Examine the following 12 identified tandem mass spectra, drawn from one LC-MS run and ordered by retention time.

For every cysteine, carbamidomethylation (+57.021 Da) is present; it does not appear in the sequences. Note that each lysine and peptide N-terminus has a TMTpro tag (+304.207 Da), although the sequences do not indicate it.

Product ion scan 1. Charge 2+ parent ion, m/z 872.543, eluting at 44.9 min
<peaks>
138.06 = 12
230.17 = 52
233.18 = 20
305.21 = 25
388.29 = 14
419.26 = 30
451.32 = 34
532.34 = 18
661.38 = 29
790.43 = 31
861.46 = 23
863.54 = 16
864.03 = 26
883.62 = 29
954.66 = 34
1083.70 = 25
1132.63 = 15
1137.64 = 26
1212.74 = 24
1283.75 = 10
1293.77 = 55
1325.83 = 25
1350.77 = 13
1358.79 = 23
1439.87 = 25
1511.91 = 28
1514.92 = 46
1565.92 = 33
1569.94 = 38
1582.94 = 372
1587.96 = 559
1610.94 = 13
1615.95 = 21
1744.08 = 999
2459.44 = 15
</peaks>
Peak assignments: 451.32 y1 +K, 883.62 y2 +K, 954.66 y3 +A, 1083.70 y4 +E, 1212.74 y5 +E, 1325.83 y6 +L, 419.26 b1 +N, 532.34 b2 +L, 661.38 b3 +E, 790.43 b4 +E, 861.46 b5 +A, 1293.77 b6 +K, 863.54 p-H2O++, 864.03 p-NH3++, 1744.08 p, 305.21 cleaved tag
Likeliest peptide: NLEEAKK
Confidence in the match: very likely, 90%
Mods: only the fixed ones | Theoretical neutral mass: 1743.0712 Da | Bond coverage: 6 of 6 | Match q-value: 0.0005 | Neutral mass: 1743.071 Da

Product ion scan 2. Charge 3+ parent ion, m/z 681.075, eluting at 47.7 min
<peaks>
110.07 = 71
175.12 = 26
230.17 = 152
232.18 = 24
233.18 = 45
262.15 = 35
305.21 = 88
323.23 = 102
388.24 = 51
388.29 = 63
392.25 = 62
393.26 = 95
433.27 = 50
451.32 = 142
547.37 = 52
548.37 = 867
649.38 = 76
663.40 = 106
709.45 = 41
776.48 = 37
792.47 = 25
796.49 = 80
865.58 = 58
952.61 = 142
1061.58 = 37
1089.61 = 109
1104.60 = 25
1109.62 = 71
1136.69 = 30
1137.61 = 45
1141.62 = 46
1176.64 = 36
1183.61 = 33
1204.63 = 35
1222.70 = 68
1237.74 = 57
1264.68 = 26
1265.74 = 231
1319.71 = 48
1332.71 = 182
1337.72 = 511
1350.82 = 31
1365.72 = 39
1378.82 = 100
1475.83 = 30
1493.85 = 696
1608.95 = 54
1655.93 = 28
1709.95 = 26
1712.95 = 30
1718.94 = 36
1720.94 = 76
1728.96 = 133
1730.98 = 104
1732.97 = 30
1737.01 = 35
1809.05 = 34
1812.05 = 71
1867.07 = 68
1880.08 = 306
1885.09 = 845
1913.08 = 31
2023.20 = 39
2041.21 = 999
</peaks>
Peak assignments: 451.32 y1 +K, 548.37 y2 +P, 663.40 y3 +D, 776.48 y4 +I, 1089.61 y7 +PSE, 1176.64 y8 +S, 1608.95 y9 +K, 433.27 b1 +Q, 865.58 b2 +K, 952.61 b3 +S, 1136.69 b5 +PS, 1265.74 b6 +E, 1378.82 b7 +I, 1493.85 b8 +D, 1475.83 b8-H2O, 1237.74 a6, 1350.82 a7, 2041.21 p, 305.21 cleaved tag
Likeliest peptide: QKSPSEIDPK
Confidence in the match: near certain, 99%
Mods: only the fixed ones | Theoretical neutral mass: 2040.2037 Da | Bond coverage: 8 of 9 | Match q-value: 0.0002 | Neutral mass: 2040.203 Da

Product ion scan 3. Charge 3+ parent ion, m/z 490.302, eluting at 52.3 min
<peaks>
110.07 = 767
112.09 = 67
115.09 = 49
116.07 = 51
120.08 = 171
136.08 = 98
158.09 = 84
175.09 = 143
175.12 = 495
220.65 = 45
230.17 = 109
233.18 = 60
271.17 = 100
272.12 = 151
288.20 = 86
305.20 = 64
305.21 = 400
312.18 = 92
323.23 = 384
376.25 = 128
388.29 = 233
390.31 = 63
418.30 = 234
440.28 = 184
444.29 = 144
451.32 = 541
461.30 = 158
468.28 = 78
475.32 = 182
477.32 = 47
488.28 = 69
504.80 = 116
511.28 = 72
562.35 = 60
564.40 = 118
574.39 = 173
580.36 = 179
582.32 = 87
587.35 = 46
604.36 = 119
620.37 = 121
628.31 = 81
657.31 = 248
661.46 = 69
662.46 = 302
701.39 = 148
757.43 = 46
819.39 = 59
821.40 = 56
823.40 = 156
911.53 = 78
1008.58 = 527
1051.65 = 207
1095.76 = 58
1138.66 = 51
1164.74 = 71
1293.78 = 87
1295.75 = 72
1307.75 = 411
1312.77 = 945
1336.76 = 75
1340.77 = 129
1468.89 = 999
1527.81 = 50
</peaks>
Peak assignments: 175.12 y1 +R, 488.28 y4 +AIE, 587.35 y5 +V, 701.39 y6 +N, 911.53 y8 +PI, 1008.58 y9 +P, 504.80 y9++, 158.09 y1-NH3, 271.17 b2-NH3++, 1468.89 p, 112.09 R-NH3 immonium, 305.21 cleaved tag
Likeliest peptide: RPPINVAIER
Confidence in the match: very likely, 90%
Mods: only the fixed ones | Theoretical neutral mass: 1467.8846 Da | Bond coverage: 6 of 9 | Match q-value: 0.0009 | Neutral mass: 1467.884 Da

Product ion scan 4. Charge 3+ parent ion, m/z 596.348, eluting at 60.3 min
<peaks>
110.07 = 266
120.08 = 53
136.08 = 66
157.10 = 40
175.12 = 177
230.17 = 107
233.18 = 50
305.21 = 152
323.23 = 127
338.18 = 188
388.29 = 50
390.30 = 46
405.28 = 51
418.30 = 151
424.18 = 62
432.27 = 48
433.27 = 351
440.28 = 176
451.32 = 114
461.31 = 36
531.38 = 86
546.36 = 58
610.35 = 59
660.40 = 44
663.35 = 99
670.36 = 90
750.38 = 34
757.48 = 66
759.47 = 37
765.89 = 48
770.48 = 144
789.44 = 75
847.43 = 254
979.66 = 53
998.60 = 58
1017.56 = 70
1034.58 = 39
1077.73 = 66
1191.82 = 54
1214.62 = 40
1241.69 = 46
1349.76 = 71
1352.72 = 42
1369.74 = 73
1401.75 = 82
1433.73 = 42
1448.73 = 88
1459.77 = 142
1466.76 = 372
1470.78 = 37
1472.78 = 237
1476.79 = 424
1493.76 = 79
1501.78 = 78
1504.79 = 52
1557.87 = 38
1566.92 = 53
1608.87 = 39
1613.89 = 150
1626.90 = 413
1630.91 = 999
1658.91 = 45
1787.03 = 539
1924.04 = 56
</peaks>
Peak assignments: 175.12 y1 +R, 338.18 y2 +Y, 770.48 y3 +K, 998.60 y5 +LD, 1241.69 y7 +NE, 1369.74 y8 +Q, 418.30 b1 +L, 546.36 b2 +Q, 660.40 b3 +N, 789.44 b4 +E, 1017.56 b6 +LD, 1352.72 y8-NH3, 390.30 a1, 1787.03 p, 136.08 Y immonium, 305.21 cleaved tag
Likeliest peptide: LQNELDKYR
Confidence in the match: near certain, 99%
Mods: only the fixed ones | Theoretical neutral mass: 1786.0234 Da | Bond coverage: 7 of 8 | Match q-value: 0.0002 | Neutral mass: 1786.022 Da

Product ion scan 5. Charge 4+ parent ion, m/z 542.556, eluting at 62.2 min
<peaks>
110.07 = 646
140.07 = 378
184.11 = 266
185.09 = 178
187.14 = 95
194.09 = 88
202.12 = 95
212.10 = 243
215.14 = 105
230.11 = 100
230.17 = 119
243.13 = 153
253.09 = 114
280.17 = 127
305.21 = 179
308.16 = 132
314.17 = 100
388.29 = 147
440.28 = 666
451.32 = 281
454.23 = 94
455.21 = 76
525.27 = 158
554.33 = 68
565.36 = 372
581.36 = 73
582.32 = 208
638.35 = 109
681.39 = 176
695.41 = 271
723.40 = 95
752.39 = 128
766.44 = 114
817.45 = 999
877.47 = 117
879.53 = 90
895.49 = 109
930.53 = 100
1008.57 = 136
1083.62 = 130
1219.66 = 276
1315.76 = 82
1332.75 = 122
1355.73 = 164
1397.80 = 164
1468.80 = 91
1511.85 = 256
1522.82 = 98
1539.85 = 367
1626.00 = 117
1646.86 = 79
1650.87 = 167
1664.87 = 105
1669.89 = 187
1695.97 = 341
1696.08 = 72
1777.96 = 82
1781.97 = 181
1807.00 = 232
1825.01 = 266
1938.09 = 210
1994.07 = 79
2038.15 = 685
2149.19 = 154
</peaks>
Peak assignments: 451.32 y1 +K, 565.36 y2 +N, 817.45 y4 +HD, 930.53 y5 +L, 752.39 y10-NH3++, 1219.66 b8-H2O, 1332.75 b9-H2O, 314.17 internal LEA, 110.07 H immonium, 305.21 cleaved tag
Likeliest peptide: QTLEALNYLHDNK
Confidence in the match: very likely, 90%
Mods: only the fixed ones | Theoretical neutral mass: 2166.1930 Da | Bond coverage: 4 of 12 | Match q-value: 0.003 | Protein's organism: Rattus norvegicus | Neutral mass: 2166.195 Da

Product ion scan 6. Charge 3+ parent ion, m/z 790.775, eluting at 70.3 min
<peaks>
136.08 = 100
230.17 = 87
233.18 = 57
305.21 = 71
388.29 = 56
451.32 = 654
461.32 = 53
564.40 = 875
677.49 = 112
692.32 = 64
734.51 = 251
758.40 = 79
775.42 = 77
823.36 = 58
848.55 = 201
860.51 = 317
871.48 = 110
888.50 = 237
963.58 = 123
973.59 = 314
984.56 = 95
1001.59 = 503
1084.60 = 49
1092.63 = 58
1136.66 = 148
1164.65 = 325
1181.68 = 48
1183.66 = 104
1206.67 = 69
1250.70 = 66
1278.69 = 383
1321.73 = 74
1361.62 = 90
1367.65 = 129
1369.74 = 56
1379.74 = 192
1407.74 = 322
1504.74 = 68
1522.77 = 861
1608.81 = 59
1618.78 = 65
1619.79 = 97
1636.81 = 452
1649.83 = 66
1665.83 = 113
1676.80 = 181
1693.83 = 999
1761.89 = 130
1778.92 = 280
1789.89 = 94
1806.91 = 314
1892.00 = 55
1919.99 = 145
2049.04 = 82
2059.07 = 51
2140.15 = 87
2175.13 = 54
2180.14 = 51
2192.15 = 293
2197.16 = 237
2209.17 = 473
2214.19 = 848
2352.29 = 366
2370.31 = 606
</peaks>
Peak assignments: 451.32 y1 +K, 564.40 y2 +I, 677.49 y3 +I, 734.51 y4 +G, 848.55 y5 +N, 963.58 y6 +D, 1092.63 y7 +E, 1206.67 y8 +N, 1369.74 y9 +Y, 461.32 b1 +R, 775.42 b4 +GPC, 888.50 b5 +I, 1001.59 b6 +I, 1164.65 b7 +Y, 1278.69 b8 +N, 1407.74 b9 +E, 1522.77 b10 +D, 1636.81 b11 +N, 1693.83 b12 +G, 1806.91 b13 +I, 1919.99 b14 +I, 1892.00 y14-H2O, 758.40 b4-NH3, 871.48 b5-NH3, 984.56 b6-NH3, 1504.74 b10-H2O, 1619.79 b11-NH3, 1676.80 b12-NH3, 1789.89 b13-NH3, 860.51 a5, 973.59 a6, 1136.66 a7, 1250.70 a8, 1379.74 a9, 1608.81 a11, 1665.83 a12, 1778.92 a13, 2370.31 p, 136.08 Y immonium, 305.21 cleaved tag
Likeliest peptide: RGPCIIYNEDNGIIK
Confidence in the match: near certain, 99%
Mods: only the fixed ones | Theoretical neutral mass: 2369.3022 Da | Bond coverage: 12 of 14 | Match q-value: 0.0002 | Neutral mass: 2369.303 Da

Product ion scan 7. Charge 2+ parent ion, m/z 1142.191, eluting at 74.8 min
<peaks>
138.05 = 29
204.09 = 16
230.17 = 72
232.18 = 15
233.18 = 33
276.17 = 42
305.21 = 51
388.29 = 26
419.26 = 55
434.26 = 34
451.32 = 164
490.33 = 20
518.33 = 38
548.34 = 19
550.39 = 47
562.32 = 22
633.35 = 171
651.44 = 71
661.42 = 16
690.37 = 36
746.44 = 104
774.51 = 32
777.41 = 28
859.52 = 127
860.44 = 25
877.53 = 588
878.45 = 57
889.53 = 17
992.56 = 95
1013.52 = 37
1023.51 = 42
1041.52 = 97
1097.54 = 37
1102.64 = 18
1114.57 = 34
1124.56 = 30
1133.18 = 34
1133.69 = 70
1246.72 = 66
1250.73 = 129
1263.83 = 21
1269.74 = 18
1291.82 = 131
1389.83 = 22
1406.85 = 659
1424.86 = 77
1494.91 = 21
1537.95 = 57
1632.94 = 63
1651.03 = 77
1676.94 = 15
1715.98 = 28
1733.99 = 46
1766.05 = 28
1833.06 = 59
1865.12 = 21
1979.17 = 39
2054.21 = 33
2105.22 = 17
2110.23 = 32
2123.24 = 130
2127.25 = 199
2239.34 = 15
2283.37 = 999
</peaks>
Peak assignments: 451.32 y1 +K, 550.39 y2 +V, 651.44 y3 +T, 877.53 y5 +PE, 992.56 y6 +D, 1424.86 y7 +K, 1537.95 y8 +L, 1651.03 y9 +I, 1766.05 y10 +D, 1865.12 y11 +V, 419.26 b1 +N, 518.33 b2 +V, 633.35 b3 +D, 746.44 b4 +I, 859.52 b5 +L, 1291.82 b6 +K, 1406.85 b7 +D, 1632.94 b9 +PE, 1733.99 b10 +T, 1833.06 b11 +V, 1389.83 b7-NH3, 1715.98 b10-H2O, 490.33 a2, 1263.83 a6, 1133.18 p-H2O++, 2283.37 p, 548.34 internal KD, 661.42 internal LKD, 774.51 internal DILK, 305.21 cleaved tag, 1133.69 p-H2O++ iso1
Likeliest peptide: NVDILKDPETVK
Confidence in the match: near certain, 99%
Mods: only the fixed ones | Theoretical neutral mass: 2282.3667 Da | Bond coverage: 10 of 11 | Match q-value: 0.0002 | Neutral mass: 2282.367 Da

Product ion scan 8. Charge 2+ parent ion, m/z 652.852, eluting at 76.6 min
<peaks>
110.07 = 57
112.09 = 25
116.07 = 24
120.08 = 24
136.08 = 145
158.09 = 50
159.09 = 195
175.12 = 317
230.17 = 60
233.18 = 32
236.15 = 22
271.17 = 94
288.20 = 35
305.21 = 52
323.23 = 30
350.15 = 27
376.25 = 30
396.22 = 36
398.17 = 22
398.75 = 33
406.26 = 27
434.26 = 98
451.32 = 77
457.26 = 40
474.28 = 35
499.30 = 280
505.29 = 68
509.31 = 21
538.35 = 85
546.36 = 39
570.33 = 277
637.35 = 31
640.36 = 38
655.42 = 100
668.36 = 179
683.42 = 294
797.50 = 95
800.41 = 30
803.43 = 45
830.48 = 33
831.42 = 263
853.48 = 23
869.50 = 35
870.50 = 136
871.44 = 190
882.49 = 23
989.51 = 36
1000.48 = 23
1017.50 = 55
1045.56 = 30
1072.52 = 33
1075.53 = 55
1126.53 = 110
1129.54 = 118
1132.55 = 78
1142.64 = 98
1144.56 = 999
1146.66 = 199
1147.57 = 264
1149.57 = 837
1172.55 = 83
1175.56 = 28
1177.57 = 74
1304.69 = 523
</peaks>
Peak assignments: 175.12 y1 +R, 288.20 y2 +L, 474.28 y3 +W, 637.35 y4 +Y, 800.41 y5 +Y, 871.44 y6 +A, 434.26 b1 +E, 505.29 b2 +A, 668.36 b3 +Y, 831.42 b4 +Y, 1017.50 b5 +W, 158.09 y1-NH3, 271.17 y2-NH3, 457.26 y3-NH3, 406.26 a1, 640.36 a3, 803.43 a4, 989.51 a5, 1304.69 p, 398.17 internal AYY, 112.09 R-NH3 immonium, 136.08 Y immonium, 159.09 W immonium, 305.21 cleaved tag
Likeliest peptide: EAYYWLR
Confidence in the match: near certain, 99%
Mods: only the fixed ones | Theoretical neutral mass: 1303.6886 Da | Bond coverage: 6 of 6 | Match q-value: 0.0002 | Protein's organism: Rattus norvegicus | Neutral mass: 1303.689 Da

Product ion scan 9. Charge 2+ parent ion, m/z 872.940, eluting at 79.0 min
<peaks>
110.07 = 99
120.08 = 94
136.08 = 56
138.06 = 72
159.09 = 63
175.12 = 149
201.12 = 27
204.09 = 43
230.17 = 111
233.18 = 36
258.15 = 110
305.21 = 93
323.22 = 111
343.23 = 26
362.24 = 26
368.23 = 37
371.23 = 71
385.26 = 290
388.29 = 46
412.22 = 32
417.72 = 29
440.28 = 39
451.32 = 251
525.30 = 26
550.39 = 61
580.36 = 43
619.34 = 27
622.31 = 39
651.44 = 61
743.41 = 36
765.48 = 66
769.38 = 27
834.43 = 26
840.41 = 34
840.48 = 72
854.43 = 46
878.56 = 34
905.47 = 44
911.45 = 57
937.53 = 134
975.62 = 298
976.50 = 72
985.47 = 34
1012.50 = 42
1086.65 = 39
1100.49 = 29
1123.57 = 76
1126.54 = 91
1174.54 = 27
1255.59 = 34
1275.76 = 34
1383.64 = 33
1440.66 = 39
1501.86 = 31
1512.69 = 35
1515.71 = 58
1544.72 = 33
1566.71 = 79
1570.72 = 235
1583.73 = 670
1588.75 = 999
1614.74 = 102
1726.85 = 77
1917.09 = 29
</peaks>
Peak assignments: 175.12 y1 +R, 622.31 y4 +WFN, 769.38 y5 +F, 840.41 y6 +A, 911.45 y7 +A, 1012.50 y8 +T, 1126.54 y9 +N, 1255.59 y10 +E, 1383.64 y11 +Q, 362.24 b1 +G, 619.34 b3 +QE, 834.43 b5 +NT, 905.47 b6 +A, 976.50 b7 +A, 1123.57 b8 +F, 120.08 F immonium, 159.09 W immonium, 305.21 cleaved tag
Likeliest peptide: GQENTAAFWFNR
Confidence in the match: near certain, 99%
Mods: only the fixed ones | Theoretical neutral mass: 1743.8654 Da | Bond coverage: 9 of 11 | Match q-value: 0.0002 | Protein's organism: Rattus norvegicus | Neutral mass: 1743.865 Da

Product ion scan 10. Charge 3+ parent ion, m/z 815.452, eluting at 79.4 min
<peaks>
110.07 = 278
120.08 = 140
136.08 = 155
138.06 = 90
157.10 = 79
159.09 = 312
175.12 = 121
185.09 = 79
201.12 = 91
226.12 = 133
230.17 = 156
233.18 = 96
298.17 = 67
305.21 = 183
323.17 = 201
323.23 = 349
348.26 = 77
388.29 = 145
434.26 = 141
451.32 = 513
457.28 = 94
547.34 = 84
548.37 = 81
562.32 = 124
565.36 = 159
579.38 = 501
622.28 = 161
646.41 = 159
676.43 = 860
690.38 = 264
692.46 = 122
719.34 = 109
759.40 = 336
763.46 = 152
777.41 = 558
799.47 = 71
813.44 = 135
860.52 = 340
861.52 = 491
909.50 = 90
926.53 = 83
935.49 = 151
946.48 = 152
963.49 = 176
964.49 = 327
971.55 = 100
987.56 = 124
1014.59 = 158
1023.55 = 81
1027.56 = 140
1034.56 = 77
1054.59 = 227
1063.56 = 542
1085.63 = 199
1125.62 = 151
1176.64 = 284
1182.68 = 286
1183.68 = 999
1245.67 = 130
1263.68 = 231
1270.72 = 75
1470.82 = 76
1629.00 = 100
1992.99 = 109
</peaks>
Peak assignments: 451.32 y1 +K, 579.38 y2 +Q, 676.43 y3 +P, 763.46 y4 +S, 860.52 y5 +P, 1085.63 y7 +PQ, 1182.68 y8 +P, 434.26 b1 +E, 562.32 b2 +Q, 690.38 b3 +Q, 777.41 b4 +S, 963.49 b5 +W, 971.55 y6-NH3, 759.40 b4-H2O, 935.49 a5, 323.17 internal PPQ, 159.09 W immonium, 305.21 cleaved tag
Likeliest peptide: EQQSWVISPPQPSPQK
Confidence in the match: near certain, 99%
Mods: only the fixed ones | Theoretical neutral mass: 2443.3357 Da | Bond coverage: 12 of 15 | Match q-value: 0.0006 | Protein's organism: Rattus norvegicus | Neutral mass: 2443.334 Da

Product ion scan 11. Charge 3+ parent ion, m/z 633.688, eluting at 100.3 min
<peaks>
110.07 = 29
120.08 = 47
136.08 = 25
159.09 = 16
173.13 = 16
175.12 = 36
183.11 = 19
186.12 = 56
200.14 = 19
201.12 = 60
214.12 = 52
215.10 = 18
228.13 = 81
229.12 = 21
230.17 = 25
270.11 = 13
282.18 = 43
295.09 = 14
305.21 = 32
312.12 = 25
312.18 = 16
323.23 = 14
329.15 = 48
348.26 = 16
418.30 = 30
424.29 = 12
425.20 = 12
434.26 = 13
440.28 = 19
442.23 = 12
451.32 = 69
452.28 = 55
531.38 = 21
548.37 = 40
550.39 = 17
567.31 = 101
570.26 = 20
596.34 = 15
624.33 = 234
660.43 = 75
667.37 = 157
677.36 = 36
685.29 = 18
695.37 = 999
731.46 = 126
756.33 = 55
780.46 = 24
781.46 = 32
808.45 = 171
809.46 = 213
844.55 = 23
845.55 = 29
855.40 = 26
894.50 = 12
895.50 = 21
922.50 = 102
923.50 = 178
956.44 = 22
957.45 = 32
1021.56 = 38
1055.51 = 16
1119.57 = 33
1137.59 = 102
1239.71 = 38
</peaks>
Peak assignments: 175.12 y1 +R, 312.18 y2 +H, 570.26 y4 +EE, 685.29 y5 +D, 756.33 y6 +A, 855.40 y7 +V, 956.44 y8 +T, 1055.51 y9 +V, 418.30 b1 +L, 531.38 b2 +L, 660.43 b3 +E, 731.46 b4 +A, 844.55 b5 +L, 110.07 H immonium, 305.21 cleaved tag
Likeliest peptide: LLEALVTVADEEHR
Confidence in the match: very likely, 90%
Mods: only the fixed ones | Theoretical neutral mass: 1898.0434 Da | Bond coverage: 12 of 13 | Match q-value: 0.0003 | Protein's organism: Rattus norvegicus | Neutral mass: 1898.042 Da

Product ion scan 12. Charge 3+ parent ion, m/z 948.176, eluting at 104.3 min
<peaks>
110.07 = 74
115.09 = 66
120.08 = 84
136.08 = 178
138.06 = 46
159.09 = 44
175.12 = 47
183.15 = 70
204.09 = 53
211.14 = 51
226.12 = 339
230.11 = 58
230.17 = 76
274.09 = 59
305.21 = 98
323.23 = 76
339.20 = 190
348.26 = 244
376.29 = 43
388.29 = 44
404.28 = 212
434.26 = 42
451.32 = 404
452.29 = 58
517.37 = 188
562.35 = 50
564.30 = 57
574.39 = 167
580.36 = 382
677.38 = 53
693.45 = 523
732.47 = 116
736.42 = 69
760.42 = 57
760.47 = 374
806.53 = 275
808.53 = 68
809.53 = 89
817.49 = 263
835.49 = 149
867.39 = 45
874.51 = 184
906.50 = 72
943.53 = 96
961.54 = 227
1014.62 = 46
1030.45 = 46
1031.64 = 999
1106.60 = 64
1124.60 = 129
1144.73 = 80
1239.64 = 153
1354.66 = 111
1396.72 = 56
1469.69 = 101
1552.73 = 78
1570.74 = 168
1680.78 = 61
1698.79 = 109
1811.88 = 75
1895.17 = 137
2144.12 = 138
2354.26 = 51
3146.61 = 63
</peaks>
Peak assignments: 451.32 y1 +K, 580.36 y2 +E, 693.45 y3 +L, 806.53 y4 +I, 1031.64 y6 +PQ, 1144.73 y7 +L, 404.28 b1 +V, 517.37 b2 +L, 574.39 b3 +G, 760.47 b4 +W, 817.49 b5 +G, 874.51 b6 +G, 961.54 b7 +S, 1124.60 b8 +Y, 1239.64 b9 +D, 1354.66 b10 +D, 1469.69 b11 +D, 1570.74 b12 +T, 1698.79 b13 +Q, 1811.88 b14 +L, 562.35 y2-H2O, 1014.62 y6-NH3, 736.42 y10-NH3++, 943.53 b7-H2O, 1106.60 b8-H2O, 1552.73 b12-H2O, 1680.78 b13-H2O, 376.29 a1, 732.47 a4, 183.15 internal LP-CO, 211.14 internal LP, 226.12 internal PQ, 230.11 internal TQ, 339.20 internal QLP, 452.29 internal LPQI, 136.08 Y immonium, 159.09 W immonium, 305.21 cleaved tag
Likeliest peptide: VLGWGGSYDDDTQLPQILEK
Confidence in the match: near certain, 99%
Mods: only the fixed ones | Theoretical neutral mass: 2841.5046 Da | Bond coverage: 18 of 19 | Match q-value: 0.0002 | Protein's organism: Rattus norvegicus | Neutral mass: 2841.506 Da

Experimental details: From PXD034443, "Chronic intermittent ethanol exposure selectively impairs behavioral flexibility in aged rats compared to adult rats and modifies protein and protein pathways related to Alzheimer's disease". The sample was prepared from Rattus norvegicus. Sample details: material: hippocampus; time: young adult (8 weeks old at start); tmt mix: ethanol gavage and water gavage rats; fraction: 5. Enzymatic digestion was performed using trypsin. The instrument used was Q Exactive HF.